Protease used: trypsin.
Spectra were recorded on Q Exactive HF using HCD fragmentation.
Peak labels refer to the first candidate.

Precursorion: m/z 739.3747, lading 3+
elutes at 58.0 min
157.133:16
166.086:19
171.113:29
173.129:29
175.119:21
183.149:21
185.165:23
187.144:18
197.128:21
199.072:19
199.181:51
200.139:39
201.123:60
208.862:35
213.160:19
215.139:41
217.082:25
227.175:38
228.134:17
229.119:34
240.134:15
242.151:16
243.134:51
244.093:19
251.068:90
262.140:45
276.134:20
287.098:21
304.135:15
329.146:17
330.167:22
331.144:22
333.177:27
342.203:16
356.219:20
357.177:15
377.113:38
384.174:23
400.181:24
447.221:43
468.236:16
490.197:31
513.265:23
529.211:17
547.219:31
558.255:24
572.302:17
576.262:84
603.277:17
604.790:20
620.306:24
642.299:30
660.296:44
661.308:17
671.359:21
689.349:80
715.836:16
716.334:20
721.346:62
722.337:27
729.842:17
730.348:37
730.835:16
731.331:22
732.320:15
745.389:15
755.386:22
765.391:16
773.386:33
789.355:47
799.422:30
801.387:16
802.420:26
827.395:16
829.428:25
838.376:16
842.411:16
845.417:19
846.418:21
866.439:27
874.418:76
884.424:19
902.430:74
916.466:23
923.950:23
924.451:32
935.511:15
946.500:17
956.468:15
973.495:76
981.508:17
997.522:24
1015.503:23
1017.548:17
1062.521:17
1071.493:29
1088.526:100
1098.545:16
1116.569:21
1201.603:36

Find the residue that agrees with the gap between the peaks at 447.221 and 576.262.
A gap of 129.041 fits glutamate (E), residue mass 129.043.

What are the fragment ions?
y(2) +KD = 262.140; y(3) +A = 333.177; y(4) +N = 447.221; y(5) +E = 576.262; y(6) +I = 689.349; y(8) +NL = 916.466; y(9) +G = 973.495; y(10) +D = 1088.526; y(11) +L = 1201.603; b(2) +GI = 171.113; b(3) +C[+57.0215] = 331.144; b(5) +SE = 547.219; b(6) +I = 660.296; b(7) +L = 773.386; b(8) +E = 902.430; b(9) +L = 1015.503; y(5)-H2O = 558.255; y(9)-NH3 = 956.468; y(10)-NH3 = 1071.493; b(5)-H2O = 529.211; b(8)-H2O = 884.424; a(7) = 745.389; internal DGN = 287.098; internal SEI = 330.167; internal LLD = 342.203; internal EIL = 356.219; internal IEN = 357.177; internal C[+57.0215]SE = 377.113; internal LDGN = 400.181; internal IC[+57.0215]SE = 490.197

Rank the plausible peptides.
GIC[+57.0215]SEILELLDGNLIENAKD (0.99)